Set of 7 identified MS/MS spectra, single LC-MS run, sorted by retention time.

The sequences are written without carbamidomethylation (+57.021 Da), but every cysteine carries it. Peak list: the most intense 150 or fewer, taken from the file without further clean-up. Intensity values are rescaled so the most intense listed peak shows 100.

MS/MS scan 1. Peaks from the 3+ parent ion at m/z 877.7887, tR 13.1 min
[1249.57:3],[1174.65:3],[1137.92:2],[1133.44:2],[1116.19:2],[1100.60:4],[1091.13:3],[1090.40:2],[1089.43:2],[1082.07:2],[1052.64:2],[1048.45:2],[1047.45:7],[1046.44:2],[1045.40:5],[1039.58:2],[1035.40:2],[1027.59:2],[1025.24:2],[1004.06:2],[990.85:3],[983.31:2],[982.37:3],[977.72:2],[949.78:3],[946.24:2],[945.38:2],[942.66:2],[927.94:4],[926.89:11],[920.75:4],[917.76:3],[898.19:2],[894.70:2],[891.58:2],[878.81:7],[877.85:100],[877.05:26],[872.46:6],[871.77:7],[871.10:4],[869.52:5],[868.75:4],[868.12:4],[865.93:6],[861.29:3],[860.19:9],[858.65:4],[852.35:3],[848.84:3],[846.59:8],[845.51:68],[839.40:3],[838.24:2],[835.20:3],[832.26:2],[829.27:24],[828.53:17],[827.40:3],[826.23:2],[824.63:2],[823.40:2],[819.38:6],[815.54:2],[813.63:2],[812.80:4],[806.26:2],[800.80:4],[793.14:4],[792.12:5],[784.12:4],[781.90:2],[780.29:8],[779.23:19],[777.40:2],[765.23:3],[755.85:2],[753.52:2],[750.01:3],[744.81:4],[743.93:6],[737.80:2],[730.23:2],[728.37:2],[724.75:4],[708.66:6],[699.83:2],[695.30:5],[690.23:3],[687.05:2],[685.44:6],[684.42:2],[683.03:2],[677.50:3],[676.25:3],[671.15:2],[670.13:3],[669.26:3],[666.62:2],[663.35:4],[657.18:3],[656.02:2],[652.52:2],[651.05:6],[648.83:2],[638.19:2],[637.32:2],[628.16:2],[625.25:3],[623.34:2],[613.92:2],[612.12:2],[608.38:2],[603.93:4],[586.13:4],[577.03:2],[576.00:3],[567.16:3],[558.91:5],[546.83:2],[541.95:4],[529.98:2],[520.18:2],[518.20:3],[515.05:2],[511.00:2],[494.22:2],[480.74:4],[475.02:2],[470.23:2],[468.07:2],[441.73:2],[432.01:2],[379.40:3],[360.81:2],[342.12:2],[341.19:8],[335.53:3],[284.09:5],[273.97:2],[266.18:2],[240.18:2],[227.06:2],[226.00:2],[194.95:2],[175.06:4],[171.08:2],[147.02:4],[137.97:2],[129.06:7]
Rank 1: GSQQHLQPLQQHPQLLQSGNQHK (99%)
PTMs: none; Precursor error: +0.6 ppm; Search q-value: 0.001; Source protein: Transcriptional adapter 2b (Ada2b, Q8I8V0); Location: 442-464; Order taken from the database: G1-H5, P8-H12, P13-Q21
Peaks accounted for:
- y1, 147.02
- y2, 284.09
- y11, 1249.57
- y16++, 926.89
- y18++, 1047.45
- b6, 651.05
- b7, 779.23
- b22+++, 829.27
- y1-H2O, 129.06
- precursor-H2O+++, 871.77

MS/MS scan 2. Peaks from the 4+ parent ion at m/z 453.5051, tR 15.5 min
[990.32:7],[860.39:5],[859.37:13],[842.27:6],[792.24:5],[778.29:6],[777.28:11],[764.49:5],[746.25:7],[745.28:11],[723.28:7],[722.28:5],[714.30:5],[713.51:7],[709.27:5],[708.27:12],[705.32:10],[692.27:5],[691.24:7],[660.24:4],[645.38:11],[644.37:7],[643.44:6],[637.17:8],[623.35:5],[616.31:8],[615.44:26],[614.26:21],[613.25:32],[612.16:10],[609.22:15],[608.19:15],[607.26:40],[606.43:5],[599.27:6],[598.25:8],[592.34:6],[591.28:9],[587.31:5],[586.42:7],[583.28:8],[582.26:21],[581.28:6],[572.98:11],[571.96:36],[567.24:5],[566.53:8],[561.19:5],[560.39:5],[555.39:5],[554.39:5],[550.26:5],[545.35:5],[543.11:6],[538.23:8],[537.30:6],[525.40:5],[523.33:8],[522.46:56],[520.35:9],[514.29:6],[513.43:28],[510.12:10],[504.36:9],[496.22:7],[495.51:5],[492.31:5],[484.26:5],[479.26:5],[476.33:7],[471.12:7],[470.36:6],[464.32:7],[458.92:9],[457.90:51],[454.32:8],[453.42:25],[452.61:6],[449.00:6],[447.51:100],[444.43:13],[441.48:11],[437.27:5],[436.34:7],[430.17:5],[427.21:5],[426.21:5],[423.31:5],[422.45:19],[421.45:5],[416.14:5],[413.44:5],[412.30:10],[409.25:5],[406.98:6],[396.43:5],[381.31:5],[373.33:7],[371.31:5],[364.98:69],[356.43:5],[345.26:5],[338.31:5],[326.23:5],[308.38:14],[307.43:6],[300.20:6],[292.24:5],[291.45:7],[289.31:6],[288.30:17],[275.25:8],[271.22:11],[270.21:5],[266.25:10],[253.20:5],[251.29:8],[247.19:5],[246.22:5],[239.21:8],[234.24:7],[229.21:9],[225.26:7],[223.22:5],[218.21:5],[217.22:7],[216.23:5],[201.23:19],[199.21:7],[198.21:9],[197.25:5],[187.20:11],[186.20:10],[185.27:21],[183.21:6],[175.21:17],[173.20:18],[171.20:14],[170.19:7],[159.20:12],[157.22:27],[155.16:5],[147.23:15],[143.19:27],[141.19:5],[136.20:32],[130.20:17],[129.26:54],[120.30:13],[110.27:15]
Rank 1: LAVTHSLVMNYGLHKK (99%)
PTMs: none; Precursor error: -0.6 ppm; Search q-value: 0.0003; Source protein: Histone deacetylase (HDAC3, Q9VNC2); Location: 30-45; Order taken from the database: L1-A2, V3-H5, S6-Y11, G12-L13
Peaks accounted for:
- y1, 147.23
- y2, 275.25
- y3, 412.30
- y11++, 645.38
- b2, 185.27
- b5, 522.46
- b11++, 615.44
- y1-H2O, 129.26
- b3-H2O, 266.25
- a2, 157.22
- b5-H2O or y13-H2O+++, 504.36
- H immonium, 110.27
- Y immonium, 136.20
- b5 13C, 523.33

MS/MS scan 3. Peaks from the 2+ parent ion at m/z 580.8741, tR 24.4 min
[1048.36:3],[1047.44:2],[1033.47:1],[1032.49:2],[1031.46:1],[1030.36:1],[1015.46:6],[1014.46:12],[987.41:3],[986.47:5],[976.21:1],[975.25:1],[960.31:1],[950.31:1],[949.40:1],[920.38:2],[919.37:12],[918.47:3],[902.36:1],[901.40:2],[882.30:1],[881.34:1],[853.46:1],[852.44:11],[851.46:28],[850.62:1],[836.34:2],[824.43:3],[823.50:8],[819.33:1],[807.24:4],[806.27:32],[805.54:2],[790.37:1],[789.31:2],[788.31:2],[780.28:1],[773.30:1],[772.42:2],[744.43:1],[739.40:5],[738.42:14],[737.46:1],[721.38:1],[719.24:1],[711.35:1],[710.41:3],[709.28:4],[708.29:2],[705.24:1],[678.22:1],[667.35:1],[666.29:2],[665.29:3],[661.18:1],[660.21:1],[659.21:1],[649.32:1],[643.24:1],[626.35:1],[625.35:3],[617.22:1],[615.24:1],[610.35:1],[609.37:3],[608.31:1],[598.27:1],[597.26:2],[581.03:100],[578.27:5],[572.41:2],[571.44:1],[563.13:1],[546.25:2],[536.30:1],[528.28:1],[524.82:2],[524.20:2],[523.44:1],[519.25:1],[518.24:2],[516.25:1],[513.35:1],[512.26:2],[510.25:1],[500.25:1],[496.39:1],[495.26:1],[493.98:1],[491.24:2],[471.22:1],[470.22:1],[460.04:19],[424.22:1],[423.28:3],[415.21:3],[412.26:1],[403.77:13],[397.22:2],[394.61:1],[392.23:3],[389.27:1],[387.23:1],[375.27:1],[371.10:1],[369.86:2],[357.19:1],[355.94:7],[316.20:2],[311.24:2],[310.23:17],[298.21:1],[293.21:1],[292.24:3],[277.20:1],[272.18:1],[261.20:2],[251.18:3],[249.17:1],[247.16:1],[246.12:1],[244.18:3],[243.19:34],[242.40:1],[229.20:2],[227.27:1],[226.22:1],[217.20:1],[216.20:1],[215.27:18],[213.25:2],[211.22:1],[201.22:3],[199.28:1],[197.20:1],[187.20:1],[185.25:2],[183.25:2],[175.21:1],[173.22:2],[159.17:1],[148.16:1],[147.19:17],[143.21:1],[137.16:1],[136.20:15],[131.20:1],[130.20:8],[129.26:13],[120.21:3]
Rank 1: KKTLVPALYK (85%)
PTMs: none; Precursor error: +0.7 ppm; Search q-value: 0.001; Source protein: Hyccin 2 (HYCC2, Q8IXS8); Location: 34-43; Order taken from the database: K1-A7
Peaks accounted for:
- y1, 147.19
- y2, 310.23
- y3, 423.28
- b7, 738.42
- b8, 851.46
- b9, 1014.46
- y2-H2O, 292.24
- a2, 229.20
- a8, 823.50
- Y immonium, 136.20
- y3 13C, 424.22
- b7 13C, 739.40
- b8 13C, 852.44
- b9 13C, 1015.46

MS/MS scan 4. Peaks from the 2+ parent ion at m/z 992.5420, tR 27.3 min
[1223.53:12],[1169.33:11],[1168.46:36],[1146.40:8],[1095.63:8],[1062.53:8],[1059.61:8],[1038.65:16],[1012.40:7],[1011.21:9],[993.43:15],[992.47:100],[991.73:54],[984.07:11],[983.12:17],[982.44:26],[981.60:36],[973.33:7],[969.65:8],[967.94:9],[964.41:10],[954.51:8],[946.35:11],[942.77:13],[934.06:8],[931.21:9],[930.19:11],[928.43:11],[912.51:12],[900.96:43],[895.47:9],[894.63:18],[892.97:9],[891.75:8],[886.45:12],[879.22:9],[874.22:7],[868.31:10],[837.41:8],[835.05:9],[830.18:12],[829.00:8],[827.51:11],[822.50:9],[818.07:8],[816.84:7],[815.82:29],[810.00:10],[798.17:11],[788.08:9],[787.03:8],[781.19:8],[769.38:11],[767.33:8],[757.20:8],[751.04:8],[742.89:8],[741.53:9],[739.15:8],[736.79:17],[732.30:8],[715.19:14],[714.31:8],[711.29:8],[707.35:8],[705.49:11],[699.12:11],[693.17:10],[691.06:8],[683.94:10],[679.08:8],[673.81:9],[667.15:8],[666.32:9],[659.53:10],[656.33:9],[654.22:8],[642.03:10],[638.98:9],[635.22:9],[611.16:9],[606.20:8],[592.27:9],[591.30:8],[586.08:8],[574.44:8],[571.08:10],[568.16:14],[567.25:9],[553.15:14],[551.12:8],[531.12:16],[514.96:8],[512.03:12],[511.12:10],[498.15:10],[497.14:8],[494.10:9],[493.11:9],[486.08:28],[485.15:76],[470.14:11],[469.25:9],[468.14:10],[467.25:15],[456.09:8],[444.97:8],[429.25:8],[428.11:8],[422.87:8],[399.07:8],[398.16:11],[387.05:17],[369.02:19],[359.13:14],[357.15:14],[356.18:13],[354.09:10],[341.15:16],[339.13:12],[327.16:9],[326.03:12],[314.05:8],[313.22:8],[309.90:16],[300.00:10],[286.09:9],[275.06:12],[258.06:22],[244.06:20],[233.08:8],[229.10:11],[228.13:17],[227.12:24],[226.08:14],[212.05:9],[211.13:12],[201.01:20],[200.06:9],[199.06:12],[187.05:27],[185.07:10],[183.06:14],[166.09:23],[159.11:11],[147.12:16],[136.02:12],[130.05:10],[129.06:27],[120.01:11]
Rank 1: SVAEVQTTPQLMTIPLQK (99%)
PTMs: none; Precursor error: -0.8 ppm; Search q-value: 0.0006; Source protein: Protein split ends (spen, Q8SX83); Location: 3746-3763; Order taken from the database: S1-V2, V5-T7, P9-I14, P15-L16
Peaks accounted for:
- y1, 147.12
- y2, 275.06
- y4, 485.15
- y10, 1168.46
- b2, 187.05
- b3, 258.06
- b4, 387.05
- b7, 715.19
- y1-H2O, 129.06
- b4-H2O, 369.02
- y10 13C, 1169.33

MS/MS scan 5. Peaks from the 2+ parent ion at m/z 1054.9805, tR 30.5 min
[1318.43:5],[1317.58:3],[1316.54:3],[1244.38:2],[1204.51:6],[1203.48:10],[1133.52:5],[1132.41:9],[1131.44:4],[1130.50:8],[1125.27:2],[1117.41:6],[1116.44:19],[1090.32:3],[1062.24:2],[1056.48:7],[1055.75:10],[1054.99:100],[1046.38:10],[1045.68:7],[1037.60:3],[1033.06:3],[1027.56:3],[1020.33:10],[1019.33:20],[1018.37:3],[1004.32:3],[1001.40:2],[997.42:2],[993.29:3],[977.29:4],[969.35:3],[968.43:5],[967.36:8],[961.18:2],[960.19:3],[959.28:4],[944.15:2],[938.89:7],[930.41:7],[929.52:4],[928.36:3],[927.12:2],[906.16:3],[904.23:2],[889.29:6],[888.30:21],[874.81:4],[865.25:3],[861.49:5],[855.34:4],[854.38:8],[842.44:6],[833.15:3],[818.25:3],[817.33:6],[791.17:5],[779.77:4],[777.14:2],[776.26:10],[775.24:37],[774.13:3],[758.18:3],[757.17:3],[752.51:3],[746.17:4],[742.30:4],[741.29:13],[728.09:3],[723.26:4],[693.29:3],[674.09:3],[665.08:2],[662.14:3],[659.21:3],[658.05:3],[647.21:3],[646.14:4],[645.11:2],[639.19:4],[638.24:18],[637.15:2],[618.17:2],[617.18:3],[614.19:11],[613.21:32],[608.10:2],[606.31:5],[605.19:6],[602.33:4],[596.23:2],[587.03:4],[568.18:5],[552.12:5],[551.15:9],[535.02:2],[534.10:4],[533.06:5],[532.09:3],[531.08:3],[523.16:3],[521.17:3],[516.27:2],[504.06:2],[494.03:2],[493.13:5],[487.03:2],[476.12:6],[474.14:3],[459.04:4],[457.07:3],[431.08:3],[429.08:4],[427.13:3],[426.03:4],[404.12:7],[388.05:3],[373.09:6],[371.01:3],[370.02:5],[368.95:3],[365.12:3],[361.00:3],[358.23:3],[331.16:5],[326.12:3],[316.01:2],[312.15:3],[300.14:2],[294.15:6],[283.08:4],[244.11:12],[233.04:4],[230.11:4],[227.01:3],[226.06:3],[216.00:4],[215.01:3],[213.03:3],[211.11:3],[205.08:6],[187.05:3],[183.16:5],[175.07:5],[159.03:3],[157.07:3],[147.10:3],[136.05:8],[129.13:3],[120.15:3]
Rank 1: TMQDEWDALMIHSFTQR (99%)
PTMs: none; Precursor error: +0.4 ppm; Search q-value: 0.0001; Source protein: Pre-mRNA-processing factor 19 (Prp19, Q7KLW9); Location: 77-93; Order taken from the database: T15-Q16
Peaks accounted for:
- y1, 175.07
- y3, 404.12
- y4, 551.15
- y5, 638.24
- y6, 775.24
- y7, 888.30
- y8, 1019.33
- y9, 1132.41
- y10, 1203.48
- y10++, 602.33
- y11, 1318.43
- y13++, 817.33
- y14++, 874.81
- y15++, 938.89
- y16++, 1004.32
- b2, 233.04
- b3, 361.00
- b4, 476.12
- b5, 605.19
- b6, 791.17
- b7, 906.16
- b8, 977.29
- b9, 1090.32
- y1-H2O, 157.07
- y6-H2O, 757.17
- y6-NH3, 758.18
- y8-H2O, 1001.40
- b2-H2O, 215.01
- b4-NH3, 459.04
- b5-H2O, 587.03
- b6-NH3, 774.13
- W immonium, 159.03
- y4 13C, 552.12
- y5 13C, 639.19
- y6 13C, 776.26
- y8 13C, 1020.33
- y9 13C, 1133.52
- y10 13C, 1204.51

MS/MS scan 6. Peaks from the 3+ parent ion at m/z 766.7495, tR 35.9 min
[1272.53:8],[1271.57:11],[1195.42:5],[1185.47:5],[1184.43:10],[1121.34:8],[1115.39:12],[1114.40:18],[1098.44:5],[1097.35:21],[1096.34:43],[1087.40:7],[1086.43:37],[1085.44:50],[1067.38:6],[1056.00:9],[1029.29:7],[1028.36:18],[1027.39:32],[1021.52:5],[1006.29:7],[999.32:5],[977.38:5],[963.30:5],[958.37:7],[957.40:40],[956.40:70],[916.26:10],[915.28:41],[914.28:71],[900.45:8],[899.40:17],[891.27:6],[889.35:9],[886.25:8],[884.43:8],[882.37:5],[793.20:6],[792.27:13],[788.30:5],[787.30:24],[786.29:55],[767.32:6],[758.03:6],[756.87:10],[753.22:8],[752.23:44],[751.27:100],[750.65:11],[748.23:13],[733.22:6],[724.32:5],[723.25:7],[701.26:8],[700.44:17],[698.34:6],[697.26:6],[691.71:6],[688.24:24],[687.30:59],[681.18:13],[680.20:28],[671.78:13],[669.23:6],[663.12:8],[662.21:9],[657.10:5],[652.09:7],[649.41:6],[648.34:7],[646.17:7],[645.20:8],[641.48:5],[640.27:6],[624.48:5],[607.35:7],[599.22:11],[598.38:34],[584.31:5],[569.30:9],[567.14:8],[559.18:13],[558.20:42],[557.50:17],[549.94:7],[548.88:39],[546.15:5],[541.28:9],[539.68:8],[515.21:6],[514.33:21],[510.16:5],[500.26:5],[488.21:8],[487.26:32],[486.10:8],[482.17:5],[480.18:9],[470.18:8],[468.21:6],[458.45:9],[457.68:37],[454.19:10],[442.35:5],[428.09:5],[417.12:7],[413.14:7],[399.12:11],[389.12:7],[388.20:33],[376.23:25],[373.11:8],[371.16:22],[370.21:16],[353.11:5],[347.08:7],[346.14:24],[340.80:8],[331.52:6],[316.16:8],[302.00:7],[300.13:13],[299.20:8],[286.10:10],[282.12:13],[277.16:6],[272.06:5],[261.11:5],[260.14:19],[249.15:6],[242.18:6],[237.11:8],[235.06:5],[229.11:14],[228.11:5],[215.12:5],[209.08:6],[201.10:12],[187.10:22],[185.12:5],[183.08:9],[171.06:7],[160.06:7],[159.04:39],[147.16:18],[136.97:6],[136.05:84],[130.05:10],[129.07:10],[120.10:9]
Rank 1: HVGADSLAYLSVEGLVEAVQLK (99%)
PTMs: none; Precursor error: -0.0 ppm; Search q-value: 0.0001; Order taken from the database: H1-V2, G3-A4, L21-K22
Peaks accounted for:
- y2, 260.14
- y3, 388.20
- y4, 487.26
- y5, 558.20
- y6, 687.30
- y7, 786.29
- y8, 899.40
- y9, 956.40
- y10, 1085.44
- y11, 1184.43
- y12, 1271.57
- b2, 237.11
- b4++, 183.08
- b5, 480.18
- b6, 567.14
- b7, 680.20
- b7++, 340.80
- b8, 751.27
- b8++, 376.23
- b9, 914.28
- b9++, 457.68
- b10, 1027.39
- b10++, 514.33
- b11, 1114.40
- b13++, 671.78
- b14++, 700.44
- b15++, 756.87
- y4-NH3, 470.18
- y6-H2O, 669.23
- y8-NH3, 882.37
- b7-H2O, 662.21
- b8-H2O, 733.22
- b11-H2O++, 548.88
- b12-H2O++, 598.38
- a2, 209.08
- Y immonium, 136.05
- y3 13C, 389.12
- y4 13C, 488.21
- y5 13C, 559.18
- b7 13C, 681.18
- y6 13C, 688.24
- b8 13C, 752.23
- y7 13C, 787.30
- y8 13C, 900.45
- b9 13C, 915.28
- y9 13C, 957.40
- b10 13C, 1028.36
- y10 13C, 1086.43
- b11 13C, 1115.39
- y11 13C, 1185.47
- y12 13C, 1272.53

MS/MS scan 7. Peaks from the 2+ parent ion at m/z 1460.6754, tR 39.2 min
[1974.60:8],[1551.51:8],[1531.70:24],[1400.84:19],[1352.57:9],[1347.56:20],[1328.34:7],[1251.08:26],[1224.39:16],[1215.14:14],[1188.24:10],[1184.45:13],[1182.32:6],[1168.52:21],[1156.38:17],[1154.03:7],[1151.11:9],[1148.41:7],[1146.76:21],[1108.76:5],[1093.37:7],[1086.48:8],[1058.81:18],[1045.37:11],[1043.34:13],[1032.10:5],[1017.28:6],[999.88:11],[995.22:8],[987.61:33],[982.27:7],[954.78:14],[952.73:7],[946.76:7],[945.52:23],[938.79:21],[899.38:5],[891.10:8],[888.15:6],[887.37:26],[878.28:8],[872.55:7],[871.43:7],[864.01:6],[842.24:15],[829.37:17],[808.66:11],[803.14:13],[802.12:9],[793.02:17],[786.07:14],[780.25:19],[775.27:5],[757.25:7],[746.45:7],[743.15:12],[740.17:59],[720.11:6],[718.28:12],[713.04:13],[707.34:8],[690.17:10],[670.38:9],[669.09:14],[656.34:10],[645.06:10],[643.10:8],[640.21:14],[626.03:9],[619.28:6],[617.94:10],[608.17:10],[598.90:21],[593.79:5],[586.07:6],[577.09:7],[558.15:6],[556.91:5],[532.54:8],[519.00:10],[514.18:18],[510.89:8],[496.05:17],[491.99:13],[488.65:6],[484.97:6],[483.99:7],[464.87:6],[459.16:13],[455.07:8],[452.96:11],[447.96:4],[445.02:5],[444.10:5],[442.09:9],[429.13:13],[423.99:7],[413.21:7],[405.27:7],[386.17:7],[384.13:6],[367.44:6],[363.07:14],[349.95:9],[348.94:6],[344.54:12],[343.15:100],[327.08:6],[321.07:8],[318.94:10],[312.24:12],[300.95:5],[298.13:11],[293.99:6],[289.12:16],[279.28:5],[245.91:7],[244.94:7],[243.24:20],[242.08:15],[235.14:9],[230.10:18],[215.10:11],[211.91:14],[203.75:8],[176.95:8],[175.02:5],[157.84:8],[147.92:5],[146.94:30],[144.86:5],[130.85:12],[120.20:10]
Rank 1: IEELCTGAAYCQFMDMLFPNSVPVK (99%)
PTMs: only the fixed ones; Precursor error: +1.6 ppm; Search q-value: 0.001; Order taken from the database: I1-E2, E3-C5, Y10-L17, N20-S21, P23-V24
Peaks accounted for:
- y1, 146.94
- y3, 343.15
- y4, 442.09
- y6, 643.10
- y7, 740.17
- y8, 887.37
- b2, 243.24
- b5, 645.06
- b6, 746.45
- b7, 803.14
- b9, 945.52
- a2, 215.10
- a6, 718.28
- a7, 775.27
- F immonium, 120.20

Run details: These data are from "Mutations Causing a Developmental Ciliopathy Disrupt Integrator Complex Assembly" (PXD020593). Species in the dataset: Drosophila melanogaster and Homo sapiens. Sample details: strain: S2. enzyme=trypsin. Which instrument? Orbitrap Fusion. MS2 resolution: low (0.5 m/z tolerance).